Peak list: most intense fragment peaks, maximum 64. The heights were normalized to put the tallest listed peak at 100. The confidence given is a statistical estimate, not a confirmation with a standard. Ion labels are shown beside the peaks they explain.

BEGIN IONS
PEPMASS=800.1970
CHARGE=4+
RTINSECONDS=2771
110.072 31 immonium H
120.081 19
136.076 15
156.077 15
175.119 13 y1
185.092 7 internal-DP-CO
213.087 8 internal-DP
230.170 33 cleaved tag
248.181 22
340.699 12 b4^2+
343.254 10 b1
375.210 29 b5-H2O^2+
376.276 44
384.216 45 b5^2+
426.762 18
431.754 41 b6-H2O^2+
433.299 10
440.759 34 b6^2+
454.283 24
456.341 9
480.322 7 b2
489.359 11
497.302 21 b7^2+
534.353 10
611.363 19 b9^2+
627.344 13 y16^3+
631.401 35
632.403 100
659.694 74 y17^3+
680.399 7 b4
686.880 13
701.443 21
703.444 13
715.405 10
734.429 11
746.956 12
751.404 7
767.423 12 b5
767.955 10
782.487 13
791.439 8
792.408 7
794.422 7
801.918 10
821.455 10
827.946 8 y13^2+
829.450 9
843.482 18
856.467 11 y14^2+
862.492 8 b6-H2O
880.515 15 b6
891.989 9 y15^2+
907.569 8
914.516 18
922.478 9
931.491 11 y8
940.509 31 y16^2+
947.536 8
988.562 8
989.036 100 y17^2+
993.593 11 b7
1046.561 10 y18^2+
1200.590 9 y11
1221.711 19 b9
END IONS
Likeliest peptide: (tmt)-IHAESLLLDPPAGPK(tmt)PGDNLAEEISR
Match confidence: confident
Competing matches: none close
Monoisotopic mass: 3196.7498 Da
Precursor mass error: +2.8 ppm
Intensity explained: 54%
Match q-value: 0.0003
Protein match: Oxysterol-binding protein (Osbpl3, D3ZHZ3)
Position in protein: 400-425
Taxon: Rattus norvegicus

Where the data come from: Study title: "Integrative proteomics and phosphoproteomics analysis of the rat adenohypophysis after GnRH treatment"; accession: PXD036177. The biological source of the sample is Rattus norvegicus. Sample details: material: adenohypophysis; multiplexed conditions: negative control and GnRH (gonadorelin) treated. Protein digestion was performed with trypsin. Note that the data were acquired on Q Exactive HF with HCD fragmentation.